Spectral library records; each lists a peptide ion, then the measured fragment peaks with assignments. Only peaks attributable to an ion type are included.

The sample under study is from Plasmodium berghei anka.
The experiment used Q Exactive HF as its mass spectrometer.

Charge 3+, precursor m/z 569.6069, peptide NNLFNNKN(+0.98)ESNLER
<peaks>
120.081 : 95 = imm. F
175.119 : 36 = y1
200.140 : 37 = internal-NL-CO
212.067 : 34 = b2-NH3
228.134 : 19 = internal-NL
229.094 : 75 = b2
262.117 : 19 = internal-FN
304.161 : 19 = y2
325.150 : 17 = b3-NH3
342.176 : 25 = b3
417.245 : 16 = y3
618.322 : 82 = y5
619.315 : 21 = y5 13C
683.325 : 30 = y11^2+
731.359 : 14 = y12-NH3^2+
747.361 : 62 = y6
844.376 : 14 = y7-H2O
862.392 : 100 = y7
863.384 : 35 = y7 13C
</peaks>
How sure: 0.95

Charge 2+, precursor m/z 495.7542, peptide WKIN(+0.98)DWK
<peaks>
84.081 : 18 = imm. K-NH3
86.097 : 31 = imm. L/I
129.102 : 50 = y1-H2O
147.113 : 8 = y1
159.091 : 36 = imm. W
298.155 : 45 = b2-NH3
315.181 : 15 = b2
402.713 : 14 = y6^2+
428.266 : 9 = b3
448.214 : 34 = y3
486.747 : 5 = precursor-H2O^2+
563.243 : 40 = y4
676.325 : 100 = y5
804.415 : 9 = y6
</peaks>
How sure: 0.99